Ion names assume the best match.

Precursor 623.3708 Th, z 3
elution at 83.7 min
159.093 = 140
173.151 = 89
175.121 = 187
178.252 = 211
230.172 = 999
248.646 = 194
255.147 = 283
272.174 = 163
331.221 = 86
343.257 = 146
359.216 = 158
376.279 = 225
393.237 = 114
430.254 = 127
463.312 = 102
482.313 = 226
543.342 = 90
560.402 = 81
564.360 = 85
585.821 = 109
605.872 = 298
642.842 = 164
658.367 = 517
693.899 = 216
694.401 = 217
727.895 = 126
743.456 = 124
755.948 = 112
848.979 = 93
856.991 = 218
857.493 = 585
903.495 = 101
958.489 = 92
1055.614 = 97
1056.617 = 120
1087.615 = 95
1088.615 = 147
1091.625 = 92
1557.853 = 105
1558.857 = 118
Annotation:
175.121  y1+
272.174  y2+
482.313  y4+
605.872  y8++
359.216  b1+
430.254  b2+
543.342  b3+
658.367  b4+
958.489  b6+
693.899  b8++
255.147  y2-NH3+
331.221  a1+
159.093  immonium W
230.172  whole tag
694.401  b8++ iso1
Peptide call: [+229.1629]-EALDWNAK[+229.1629]PIPR
Posterior probability: 0.99
Runners-up: none in contention
Modified residues: a TMT 6/10/11-plex tag on the N-terminus and a TMT 6/10/11-plex tag on K8 | Molecular formula: C80[13C]8H140N20[15N]2O22 | Intensity explained: 51% | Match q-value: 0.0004 | Source protein: Fumarate reductase/succinate dehydrogenase flavoprotein domain protein (Dhaf_2538, B8FUF1) | Taxon: Desulfitobacterium hafniense | Order not fixed by the main ion series: W5-N6, A7-K8, P9-I10

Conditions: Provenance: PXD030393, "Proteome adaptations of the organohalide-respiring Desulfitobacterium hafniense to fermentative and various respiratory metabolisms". This one is from Desulfitobacterium hafniense DCB-2. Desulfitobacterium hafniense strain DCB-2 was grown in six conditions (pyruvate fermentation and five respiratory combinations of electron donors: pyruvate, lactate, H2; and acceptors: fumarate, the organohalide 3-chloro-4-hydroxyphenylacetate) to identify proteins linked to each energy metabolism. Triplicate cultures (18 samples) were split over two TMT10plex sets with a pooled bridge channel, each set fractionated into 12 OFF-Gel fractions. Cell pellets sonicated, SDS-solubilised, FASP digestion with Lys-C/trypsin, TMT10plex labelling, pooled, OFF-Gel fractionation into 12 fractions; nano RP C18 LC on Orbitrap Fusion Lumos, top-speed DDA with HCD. The proteins were cleaved with trypsin. Spectra from Orbitrap Fusion Lumos, fragmentation method HCD.